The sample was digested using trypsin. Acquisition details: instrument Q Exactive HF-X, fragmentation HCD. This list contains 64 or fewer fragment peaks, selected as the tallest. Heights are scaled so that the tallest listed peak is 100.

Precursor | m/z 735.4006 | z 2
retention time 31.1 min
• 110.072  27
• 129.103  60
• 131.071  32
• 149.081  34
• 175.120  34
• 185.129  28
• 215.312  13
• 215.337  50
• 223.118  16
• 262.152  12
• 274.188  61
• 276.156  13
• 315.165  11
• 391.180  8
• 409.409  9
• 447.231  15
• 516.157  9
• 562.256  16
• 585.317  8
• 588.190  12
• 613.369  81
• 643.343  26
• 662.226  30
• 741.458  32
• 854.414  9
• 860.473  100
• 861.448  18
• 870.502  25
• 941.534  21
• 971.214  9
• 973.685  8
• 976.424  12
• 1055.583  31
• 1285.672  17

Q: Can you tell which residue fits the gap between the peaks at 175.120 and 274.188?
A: Gap: 99.068 | Match: valine (V) | Residue mass: 99.068

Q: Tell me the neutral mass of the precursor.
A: With 1.00728 as the proton mass, (m/z − 1.00728) × 2 = 1468.787 Da.

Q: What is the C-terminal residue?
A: Arginine, symbol R.

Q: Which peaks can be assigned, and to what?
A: y1 at 175.12 | b2 at 185.13 | y2 at 274.19 | y5 at 613.37 | y11^2+ at 643.34 | y6 at 741.46 | y7 at 870.50 | y8 at 941.53 | y9 at 1055.58 | y11 at 1285.67

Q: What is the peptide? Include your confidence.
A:
  IATENAEKPIEVR | confident, 99%